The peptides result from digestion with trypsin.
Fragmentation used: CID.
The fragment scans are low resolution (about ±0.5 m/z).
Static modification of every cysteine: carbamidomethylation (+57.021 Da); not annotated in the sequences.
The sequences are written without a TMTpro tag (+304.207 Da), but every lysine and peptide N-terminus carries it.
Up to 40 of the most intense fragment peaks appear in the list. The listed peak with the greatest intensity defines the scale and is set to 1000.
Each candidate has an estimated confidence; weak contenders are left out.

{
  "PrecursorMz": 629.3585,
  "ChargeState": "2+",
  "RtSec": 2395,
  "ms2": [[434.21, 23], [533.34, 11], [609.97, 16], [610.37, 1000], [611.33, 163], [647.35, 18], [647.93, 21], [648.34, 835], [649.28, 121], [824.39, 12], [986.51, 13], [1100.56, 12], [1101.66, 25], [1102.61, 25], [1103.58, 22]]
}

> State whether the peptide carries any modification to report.
None.

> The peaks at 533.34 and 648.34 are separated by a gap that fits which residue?
Subtraction gives 115.00, which matches the residue mass of aspartate (D) (115.03).

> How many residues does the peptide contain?
The peptide has 8 residues.

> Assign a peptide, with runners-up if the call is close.
EVDPQLPR, 98%

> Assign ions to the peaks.
434.21 b1, 533.34 b2, 610.37 y5, 611.33 y5 isotope, 648.34 b3, 649.28 b3 isotope, 824.39 y7, 986.51 b6

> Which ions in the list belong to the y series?
y5 and y7.

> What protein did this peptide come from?
Protein Niban 3 (NIBAN3, Q86XR2), residues 371 to 378.